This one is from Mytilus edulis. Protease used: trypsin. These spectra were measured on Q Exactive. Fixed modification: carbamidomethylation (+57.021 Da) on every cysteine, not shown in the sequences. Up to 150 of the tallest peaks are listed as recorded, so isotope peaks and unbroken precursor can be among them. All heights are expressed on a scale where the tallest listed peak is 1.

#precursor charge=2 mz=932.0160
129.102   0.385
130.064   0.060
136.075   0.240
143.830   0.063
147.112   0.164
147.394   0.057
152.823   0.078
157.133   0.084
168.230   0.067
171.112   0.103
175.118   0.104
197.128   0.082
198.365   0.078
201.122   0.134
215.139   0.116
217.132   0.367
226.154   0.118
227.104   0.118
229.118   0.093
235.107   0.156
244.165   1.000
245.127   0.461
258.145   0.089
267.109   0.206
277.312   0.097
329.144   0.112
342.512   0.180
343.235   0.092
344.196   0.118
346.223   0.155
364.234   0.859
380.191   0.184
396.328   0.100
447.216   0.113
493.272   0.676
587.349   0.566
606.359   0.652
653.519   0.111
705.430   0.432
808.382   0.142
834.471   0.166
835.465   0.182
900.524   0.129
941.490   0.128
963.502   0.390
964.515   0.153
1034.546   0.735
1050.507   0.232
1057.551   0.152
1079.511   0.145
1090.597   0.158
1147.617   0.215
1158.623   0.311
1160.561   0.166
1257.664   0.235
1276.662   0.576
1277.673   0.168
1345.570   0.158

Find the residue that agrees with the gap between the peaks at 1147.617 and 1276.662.
Between the peaks lies a gap of 129.045, matching glutamate (E), for which the residue mass is 129.043.

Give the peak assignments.
y1-H2O 129.102
y1 147.112
int VP 197.128
int VE-CO 201.122
int PF-CO 217.132
y2-H2O 226.154
int VE 229.118
y2 244.165
int PF 245.127
int HE 267.109
y3 343.235
int PFV 344.196
b3-H2O 346.223
b3 364.234
int LHE 380.191
b4 493.272
y5 587.349
b5 606.359
b6 705.430
b7 834.471
y8 900.524
b8 963.502
b9 1034.546
b10 1147.617
y10 1158.623
y11 1257.664
b11 1276.662
b11+i 1277.673

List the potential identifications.
1. LLHELVEEALEPFVPK	near certain, 99%

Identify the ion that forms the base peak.
The signal at m/z 244.165 corresponds to y2, namely the last 2 residues (PK), charge 1+.

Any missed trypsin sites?
It has none.

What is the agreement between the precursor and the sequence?
Calc. m/z 932.0168, error -0.8 ppm.